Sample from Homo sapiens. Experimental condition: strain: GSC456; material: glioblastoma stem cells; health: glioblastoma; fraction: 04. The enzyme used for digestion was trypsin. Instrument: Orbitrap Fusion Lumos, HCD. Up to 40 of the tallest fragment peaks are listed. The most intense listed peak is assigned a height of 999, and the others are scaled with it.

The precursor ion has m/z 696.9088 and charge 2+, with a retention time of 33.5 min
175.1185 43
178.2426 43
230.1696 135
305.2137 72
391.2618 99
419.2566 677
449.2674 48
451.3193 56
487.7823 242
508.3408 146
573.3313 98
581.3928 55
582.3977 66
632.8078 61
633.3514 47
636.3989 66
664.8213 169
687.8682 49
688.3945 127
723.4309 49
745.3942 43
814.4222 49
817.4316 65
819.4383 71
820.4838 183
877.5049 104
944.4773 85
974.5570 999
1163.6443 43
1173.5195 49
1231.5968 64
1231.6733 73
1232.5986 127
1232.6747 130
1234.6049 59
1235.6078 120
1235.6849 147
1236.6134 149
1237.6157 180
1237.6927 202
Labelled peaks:
451.3193  y1 +K[TMTpro]
508.3408  y2 +G
636.3989  y3 +Q
723.4309  y4 +S
820.4838  y5 +P
877.5049  y6 +G
974.5570  y7 +P
487.7823  y7²⁺
419.2566  b1 +[TMTpro]-N
573.3313  b3 +PG
391.2618  a1
688.3945  precursor-NH3²⁺
305.2137  cleaved tag
Best hit: [TMTpro]-NPGPSQGK[TMTpro] (confidence 99%)
PTMs: a TMTpro tag on the N-terminus and a TMTpro tag on K8
Calculated mass: 1391.8018 Da
Matched intensity: 55%
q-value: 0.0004
Order taken from the database: none